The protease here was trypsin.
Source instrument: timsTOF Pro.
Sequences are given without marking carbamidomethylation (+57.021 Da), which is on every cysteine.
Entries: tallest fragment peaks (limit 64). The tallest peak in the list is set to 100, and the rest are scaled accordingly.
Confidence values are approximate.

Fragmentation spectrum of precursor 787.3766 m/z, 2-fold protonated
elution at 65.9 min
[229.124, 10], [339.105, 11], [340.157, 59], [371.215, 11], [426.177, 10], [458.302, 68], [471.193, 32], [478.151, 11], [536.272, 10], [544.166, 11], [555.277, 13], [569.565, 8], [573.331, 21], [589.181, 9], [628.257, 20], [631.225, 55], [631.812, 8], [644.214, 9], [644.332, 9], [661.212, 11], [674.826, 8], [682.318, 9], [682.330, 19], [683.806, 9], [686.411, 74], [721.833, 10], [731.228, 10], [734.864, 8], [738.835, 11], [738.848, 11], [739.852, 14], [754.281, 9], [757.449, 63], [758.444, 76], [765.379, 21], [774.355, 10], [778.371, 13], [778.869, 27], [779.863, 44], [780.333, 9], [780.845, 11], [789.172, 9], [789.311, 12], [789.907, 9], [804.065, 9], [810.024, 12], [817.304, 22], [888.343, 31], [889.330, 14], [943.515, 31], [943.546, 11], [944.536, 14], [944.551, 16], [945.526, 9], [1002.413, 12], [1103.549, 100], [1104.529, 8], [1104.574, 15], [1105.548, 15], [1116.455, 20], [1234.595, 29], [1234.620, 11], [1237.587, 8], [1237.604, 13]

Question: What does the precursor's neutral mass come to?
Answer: (m/z − 1.00728) × 2 = 1572.739 Da.

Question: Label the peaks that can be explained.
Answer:
458.302,y4
573.331,y5 +D
686.411,y6 +L
757.449,y7 +A
943.515,y8 +W
1103.549,y9 +C
1234.595,y10 +M
738.848,y12++ +NQ
340.157,b3 +PNQ
471.193,b4 +M
631.225,b5 +C
817.304,b6 +W
888.343,b7 +A
1116.455,b9 +LD
789.311,a6
778.371,precursor-H2O++
778.869,precursor-NH3++
478.151,internal MCW

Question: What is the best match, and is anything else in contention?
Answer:
#1 PNQMCWALDGLLR, probability 99%

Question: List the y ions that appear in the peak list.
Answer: y4, y5, y6, y7, y8, y9, y10 and y12.

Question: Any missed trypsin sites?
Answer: No site was missed.

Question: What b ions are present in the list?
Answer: b3, b4, b5, b6, b7 and b9.

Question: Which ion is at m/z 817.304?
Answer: Assignment for m/z 817.304: b6, i.e. the first 6 residues (PNQMCW), charge 1+.